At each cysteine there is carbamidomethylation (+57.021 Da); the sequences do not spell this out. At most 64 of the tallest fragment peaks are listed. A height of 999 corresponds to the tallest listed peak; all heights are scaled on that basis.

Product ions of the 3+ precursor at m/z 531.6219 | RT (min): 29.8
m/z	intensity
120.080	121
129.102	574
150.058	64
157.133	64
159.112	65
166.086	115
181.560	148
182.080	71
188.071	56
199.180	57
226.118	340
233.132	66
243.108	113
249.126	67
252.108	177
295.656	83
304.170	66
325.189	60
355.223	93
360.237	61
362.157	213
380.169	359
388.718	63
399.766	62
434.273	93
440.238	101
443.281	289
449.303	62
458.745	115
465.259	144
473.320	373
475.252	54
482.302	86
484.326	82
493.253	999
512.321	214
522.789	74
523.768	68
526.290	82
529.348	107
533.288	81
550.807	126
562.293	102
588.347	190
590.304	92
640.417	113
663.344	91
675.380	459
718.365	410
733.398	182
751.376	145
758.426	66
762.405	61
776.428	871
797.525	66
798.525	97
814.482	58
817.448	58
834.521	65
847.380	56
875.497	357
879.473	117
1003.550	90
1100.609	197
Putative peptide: HNQIPQVTSDGKRL
Confidence in the match: confident
Also possible: none
Modified residues: none
Molecular formula: C67H113N23O22
Error: +0.5 ppm
Bond coverage: 9 of 13
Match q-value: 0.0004
Protein match: ATP-dependent RNA helicase DDX1 (DDX1, Q92499)
Species: Homo sapiens
Precursor neutral mass: 1591.844 Da
Stretches of unproven order: H1-N2, G11-L14
Fragment matches:
120.080	121	?
129.102	574	?
150.058	64	?
157.133	64	?
159.112	65	?
166.086	115	?
181.560	148	?
182.080	71	?
188.071	56	?
199.180	57	?
226.118	340	internal PQ
233.132	66	?
243.108	113	internal NQ
249.126	67	?
252.108	177	b2
295.656	83	b5^2
304.170	66	?
325.189	60	internal PQV
355.223	93	?
360.237	61	?
362.157	213	b3-H2O
380.169	359	b3
388.718	63	y7^2
399.766	62	?
434.273	93	?
440.238	101	?
443.281	289	?
449.303	62	?
458.745	115	?
465.259	144	a4
473.320	373	y4
475.252	54	?
482.302	86	?
484.326	82	?
493.253	999	b4
512.321	214	?
522.789	74	?
523.768	68	?
526.290	82	?
529.348	107	?
533.288	81	?
550.807	126	y10^2
562.293	102	?
588.347	190	y5
590.304	92	b5
640.417	113	?
663.344	91	?
675.380	459	y6
718.365	410	b6
733.398	182	?
751.376	145	?
758.426	66	?
762.405	61	?
776.428	871	y7
797.525	66	?
798.525	97	?
814.482	58	?
817.448	58	?
834.521	65	?
847.380	56	?
875.497	357	y8
879.473	117	?
1003.550	90	y9
1100.609	197	y10

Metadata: The sample derives from Homo sapiens. Digestion protease: chymotrypsin. The instrument in this experiment was Orbitrap Eclipse; ions were fragmented by HCD.